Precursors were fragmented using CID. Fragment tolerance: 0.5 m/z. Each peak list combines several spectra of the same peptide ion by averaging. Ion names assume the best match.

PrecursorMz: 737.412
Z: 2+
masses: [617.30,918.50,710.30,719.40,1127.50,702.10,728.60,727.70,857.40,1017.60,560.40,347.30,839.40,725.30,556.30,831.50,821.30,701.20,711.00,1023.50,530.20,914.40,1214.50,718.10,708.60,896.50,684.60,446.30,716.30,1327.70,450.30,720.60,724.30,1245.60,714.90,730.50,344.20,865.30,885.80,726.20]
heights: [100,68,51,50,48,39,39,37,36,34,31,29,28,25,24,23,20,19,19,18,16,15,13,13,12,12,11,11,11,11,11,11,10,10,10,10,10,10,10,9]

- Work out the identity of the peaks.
  m/z 347.30: y(3)
m/z 446.30: y(4)
m/z 560.40: y(5)
m/z 617.30: y(6)
m/z 730.50: y(7)
m/z 831.50: y(8)
m/z 918.50: y(9)
m/z 1017.60: y(10)
m/z 1245.60: y(12)
m/z 344.20: b(3)
m/z 556.30: b(5)
m/z 857.40: b(8)
m/z 914.40: b(9)
m/z 1127.50: b(11)
m/z 1214.50: b(12)
m/z 1327.70: b(13)
m/z 839.40: b(8)-H2O
m/z 896.50: b(9)-H2O
m/z 728.60: prec-H2O^2+

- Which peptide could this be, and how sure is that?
  1) VEDIVSTLGNVSLK | very strong